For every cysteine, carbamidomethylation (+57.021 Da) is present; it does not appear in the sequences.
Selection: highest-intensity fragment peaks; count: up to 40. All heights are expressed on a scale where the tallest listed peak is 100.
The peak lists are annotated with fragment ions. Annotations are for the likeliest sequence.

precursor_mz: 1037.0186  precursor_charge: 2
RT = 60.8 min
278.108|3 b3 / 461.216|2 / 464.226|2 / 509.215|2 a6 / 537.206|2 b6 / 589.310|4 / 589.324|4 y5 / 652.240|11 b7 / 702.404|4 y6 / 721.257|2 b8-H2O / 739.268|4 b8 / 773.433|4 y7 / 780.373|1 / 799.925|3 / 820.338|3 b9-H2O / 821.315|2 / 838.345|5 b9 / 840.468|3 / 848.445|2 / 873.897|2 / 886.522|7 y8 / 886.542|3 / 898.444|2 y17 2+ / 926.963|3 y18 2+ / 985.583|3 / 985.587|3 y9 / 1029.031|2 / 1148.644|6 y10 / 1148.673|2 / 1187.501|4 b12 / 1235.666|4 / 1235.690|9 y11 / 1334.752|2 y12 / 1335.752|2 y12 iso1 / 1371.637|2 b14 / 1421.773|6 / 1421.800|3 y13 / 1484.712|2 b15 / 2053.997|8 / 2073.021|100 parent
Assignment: YGGAGMDSVSYVLAIEEIAK
Conf.: 99%
Modified residues: none
Error: +4.4 ppm
Intensity explained: 80%
Bonds covered: 12 of 19
Stretches of unproven order: Y1-G2, A4-M6, E16-K20

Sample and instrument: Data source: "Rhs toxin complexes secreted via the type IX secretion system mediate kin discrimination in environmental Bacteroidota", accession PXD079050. The biological source of the sample is Chryseobacterium nematophagum. Conditions of this sample: material: culture supernatant (secreted proteins); time: overnight culture; extract: TCA precipitation. Proteins were subjected to digestion with trypsin. Instrument used: timsTOF HT.